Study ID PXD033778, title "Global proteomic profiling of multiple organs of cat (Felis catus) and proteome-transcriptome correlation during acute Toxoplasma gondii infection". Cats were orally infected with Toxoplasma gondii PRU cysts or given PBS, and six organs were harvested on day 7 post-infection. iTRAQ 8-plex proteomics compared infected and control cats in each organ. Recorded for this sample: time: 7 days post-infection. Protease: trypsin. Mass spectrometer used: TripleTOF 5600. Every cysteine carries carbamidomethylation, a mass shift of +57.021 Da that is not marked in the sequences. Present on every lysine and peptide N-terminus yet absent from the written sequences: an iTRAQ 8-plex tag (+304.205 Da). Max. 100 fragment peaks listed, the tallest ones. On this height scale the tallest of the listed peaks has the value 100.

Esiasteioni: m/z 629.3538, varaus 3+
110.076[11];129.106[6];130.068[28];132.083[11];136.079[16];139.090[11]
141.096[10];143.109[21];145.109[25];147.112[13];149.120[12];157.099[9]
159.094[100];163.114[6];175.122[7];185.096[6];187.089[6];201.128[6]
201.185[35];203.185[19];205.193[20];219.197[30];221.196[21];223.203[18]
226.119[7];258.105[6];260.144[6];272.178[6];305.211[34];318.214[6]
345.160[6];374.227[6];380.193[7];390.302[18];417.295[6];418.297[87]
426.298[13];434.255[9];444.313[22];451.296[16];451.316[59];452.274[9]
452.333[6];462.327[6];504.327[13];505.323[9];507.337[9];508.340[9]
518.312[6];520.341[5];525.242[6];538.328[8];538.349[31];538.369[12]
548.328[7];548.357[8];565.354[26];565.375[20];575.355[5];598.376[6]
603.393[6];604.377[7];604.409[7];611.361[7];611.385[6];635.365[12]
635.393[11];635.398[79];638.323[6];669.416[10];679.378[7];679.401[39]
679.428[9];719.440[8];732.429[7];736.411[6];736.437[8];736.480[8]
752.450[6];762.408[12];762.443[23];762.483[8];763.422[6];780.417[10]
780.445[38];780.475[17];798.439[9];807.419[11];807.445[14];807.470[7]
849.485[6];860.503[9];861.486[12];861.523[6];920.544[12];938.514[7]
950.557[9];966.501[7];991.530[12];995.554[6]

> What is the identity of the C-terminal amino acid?
The residue is lysine (K).

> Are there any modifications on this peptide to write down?
No, there is none to report.

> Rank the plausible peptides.
IFNTWLGDPSK, very strong

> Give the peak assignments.
mz,ion
159.094,Imm-W
305.211,whole tag
390.302,a_1
418.297,b_1
451.316,y_1
520.341,y_2-H2O
538.349,y_2
565.375,b_2
635.398,y_3
679.401,b_3
732.429,y_4-H2O
762.443,b_4-H2O
763.422,b_4-NH3
780.445,b_4
807.445,y_5
920.544,y_6

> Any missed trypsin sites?
No missed cleavages.